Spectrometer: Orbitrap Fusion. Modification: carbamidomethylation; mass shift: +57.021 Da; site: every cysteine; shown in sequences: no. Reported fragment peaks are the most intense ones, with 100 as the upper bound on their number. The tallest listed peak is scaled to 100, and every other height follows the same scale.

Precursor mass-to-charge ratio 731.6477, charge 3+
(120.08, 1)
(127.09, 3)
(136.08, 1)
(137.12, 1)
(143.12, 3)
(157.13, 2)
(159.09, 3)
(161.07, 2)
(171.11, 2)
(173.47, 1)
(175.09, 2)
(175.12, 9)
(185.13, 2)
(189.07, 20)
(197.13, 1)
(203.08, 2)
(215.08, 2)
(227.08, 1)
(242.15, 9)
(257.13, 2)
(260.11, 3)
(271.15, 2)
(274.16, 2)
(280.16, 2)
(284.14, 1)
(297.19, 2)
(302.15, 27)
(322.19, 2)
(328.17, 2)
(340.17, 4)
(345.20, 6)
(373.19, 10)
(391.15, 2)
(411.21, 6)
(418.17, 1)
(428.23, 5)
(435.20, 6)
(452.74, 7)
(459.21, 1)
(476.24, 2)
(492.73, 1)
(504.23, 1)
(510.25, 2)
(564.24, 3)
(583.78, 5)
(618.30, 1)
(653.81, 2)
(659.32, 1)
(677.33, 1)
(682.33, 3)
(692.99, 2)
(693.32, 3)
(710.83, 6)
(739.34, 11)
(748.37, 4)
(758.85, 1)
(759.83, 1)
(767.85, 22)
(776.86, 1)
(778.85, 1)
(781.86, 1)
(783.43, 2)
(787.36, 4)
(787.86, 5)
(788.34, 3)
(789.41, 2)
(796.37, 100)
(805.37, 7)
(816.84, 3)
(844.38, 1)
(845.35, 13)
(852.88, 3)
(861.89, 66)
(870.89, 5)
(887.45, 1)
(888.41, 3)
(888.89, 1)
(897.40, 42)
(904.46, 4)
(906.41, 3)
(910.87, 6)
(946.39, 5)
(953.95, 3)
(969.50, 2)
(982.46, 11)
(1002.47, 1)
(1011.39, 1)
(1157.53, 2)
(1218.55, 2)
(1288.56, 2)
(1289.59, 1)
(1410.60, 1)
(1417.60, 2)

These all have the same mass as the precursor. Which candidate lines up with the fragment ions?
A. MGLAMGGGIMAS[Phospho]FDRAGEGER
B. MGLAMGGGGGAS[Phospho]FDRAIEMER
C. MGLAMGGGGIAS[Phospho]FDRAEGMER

B, peptide MGLAMGGGGGAS[Phospho]FDRAIEMER.

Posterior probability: 99%
Fragment assignments:
120.08	imm(F)
143.12	internal GL-CO
157.13	internal LA-CO
161.07	a2
171.11	internal GL
175.09	internal AM-CO
175.12	y1
185.13	internal LA
189.07	b2
203.08	internal AM
242.15	internal GLA
260.11	internal AMG
274.16	a3
284.14	b3-H2O
302.15	b3
345.20	a4
373.19	b4
418.17	y3-NH3
435.20	y3
452.74	y7(2+)
476.24	a5
504.23	b5
510.25	y8(2+)
564.24	y4
583.78	y9(2+)
618.30	y10-H3PO4(2+)
653.81	y11-H3PO4(2+)
659.32	y5-H2O
677.33	y5
682.33	y12-H3PO4(2+)
710.83	y13-H3PO4(2+)
739.34	y14-H3PO4(2+)
748.37	y6
767.85	y15-H3PO4(2+)
788.34	y14(2+)
796.37	y16-H3PO4(2+)
816.84	y15(2+)
845.35	y16(2+)
861.89	y17-H3PO4(2+)
887.45	y7-NH3
897.40	y18-H3PO4(2+)
904.46	y7
910.87	y17(2+)
946.39	y18(2+)
953.95	y19-H3PO4(2+)
982.46	y20-H3PO4(2+)
1002.47	y8-NH3